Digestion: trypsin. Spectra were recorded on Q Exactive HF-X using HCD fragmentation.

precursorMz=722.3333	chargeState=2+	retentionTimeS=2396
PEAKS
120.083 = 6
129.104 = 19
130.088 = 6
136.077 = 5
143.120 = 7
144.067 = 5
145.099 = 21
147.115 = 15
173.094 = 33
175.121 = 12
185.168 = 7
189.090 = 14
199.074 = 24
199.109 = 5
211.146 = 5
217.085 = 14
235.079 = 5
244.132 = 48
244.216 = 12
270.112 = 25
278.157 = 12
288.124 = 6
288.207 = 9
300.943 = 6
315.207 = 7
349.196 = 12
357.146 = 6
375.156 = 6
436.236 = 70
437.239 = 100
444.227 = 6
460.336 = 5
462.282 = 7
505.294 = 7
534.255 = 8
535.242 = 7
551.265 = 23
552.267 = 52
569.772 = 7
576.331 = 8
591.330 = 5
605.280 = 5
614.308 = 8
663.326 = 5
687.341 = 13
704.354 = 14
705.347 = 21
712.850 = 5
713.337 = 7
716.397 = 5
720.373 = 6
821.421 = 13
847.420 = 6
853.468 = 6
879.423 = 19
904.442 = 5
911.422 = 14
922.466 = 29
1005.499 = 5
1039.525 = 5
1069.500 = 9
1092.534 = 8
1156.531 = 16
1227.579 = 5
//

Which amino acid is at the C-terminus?
K (lysine).

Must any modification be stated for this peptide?
Yes (oxidation on M5).

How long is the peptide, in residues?
13 residues long.

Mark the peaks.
{"y8": 922.466, "b3-H2O": 270.112, "b2-H2O": 199.074, "y1-H2O": 129.104, "y10": 1156.531, "y1": 147.115, "b2": 217.085, "a2": 189.090, "y7": 821.421, "y3": 349.196, "y2": 278.157, "y9": 1069.500, "y10-CH4SO": 1092.534, "y4": 462.282, "y10-H2O++": 569.772, "b3": 288.124, "b4-H2O": 357.146, "b4": 375.156, "y1-NH3": 130.088, "y6": 720.373, "y5": 591.330, "y11": 1227.579, "y11-H2O++": 605.280}

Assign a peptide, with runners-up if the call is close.
DTASM[Oxidation]TTEELAMK [near certain]